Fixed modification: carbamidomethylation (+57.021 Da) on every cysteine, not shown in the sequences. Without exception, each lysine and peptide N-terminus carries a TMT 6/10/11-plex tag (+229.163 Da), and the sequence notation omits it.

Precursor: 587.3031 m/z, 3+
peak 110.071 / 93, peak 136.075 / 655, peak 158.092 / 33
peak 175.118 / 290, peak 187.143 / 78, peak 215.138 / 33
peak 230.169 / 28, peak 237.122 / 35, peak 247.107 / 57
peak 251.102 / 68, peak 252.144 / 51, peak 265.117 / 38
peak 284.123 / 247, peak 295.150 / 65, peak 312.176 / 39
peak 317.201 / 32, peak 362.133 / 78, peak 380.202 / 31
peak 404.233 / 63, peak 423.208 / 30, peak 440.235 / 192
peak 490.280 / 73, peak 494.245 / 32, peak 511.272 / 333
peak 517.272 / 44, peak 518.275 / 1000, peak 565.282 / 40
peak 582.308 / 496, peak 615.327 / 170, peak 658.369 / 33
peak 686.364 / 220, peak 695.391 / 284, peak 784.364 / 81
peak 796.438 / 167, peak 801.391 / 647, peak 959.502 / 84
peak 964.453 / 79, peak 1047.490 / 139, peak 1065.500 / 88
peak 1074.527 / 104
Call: SSNPADYTLAAGAHR
Match confidence: secure
Modifications: only the fixed ones
Chemical formula: C72[13C]4H119N22[15N]O25
Precursor mass error: +1.3 ppm
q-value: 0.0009
Protein match: Peptidase S1 domain-containing protein (NEMVEDRAFT_v1g199428, A7RMT5)
Measured neutral mass: 1758.887 Da
Residues the ladder does not order: G12-A13
Fragment matches: 175.118 = y1+, 312.176 = y2+, 440.235 = y4+, 511.272 = y5+, 582.308 = y6+, 695.391 = y7+, 796.438 = y8+, 959.502 = y9+, 1074.527 = y10+, 317.201 = b1+, 404.233 = b2+, 518.275 = b3+, 615.327 = b4+, 686.364 = b5+, 801.391 = b6+, 964.453 = b7+, 1065.500 = b8+, 158.092 = y1-NH3+, 295.150 = y2-NH3+, 423.208 = y4-NH3+, 494.245 = y5-NH3+, 565.282 = y6-NH3+, 784.364 = b6-NH3+, 1047.490 = b8-H2O+, 490.280 = a3+, 658.369 = a5+, 187.143 = internal TL-CO, 215.138 = internal TL, 237.122 = internal YT-CO, 247.107 = internal YT-H2O, 265.117 = internal YT, 284.123 = internal PAD, 110.071 = imm. H, 136.075 = imm. Y, 230.169 = tag ion

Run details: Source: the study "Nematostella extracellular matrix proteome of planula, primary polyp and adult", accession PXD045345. Material from Nematostella vectensis was analysed. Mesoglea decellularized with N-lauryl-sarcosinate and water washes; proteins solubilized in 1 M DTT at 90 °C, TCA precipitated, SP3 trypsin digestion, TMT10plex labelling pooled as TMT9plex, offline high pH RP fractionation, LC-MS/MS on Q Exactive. Recorded for this sample: material: decellularized mesoglea (extracellular matrix). Digestion protease: trypsin. The data come from Q Exactive.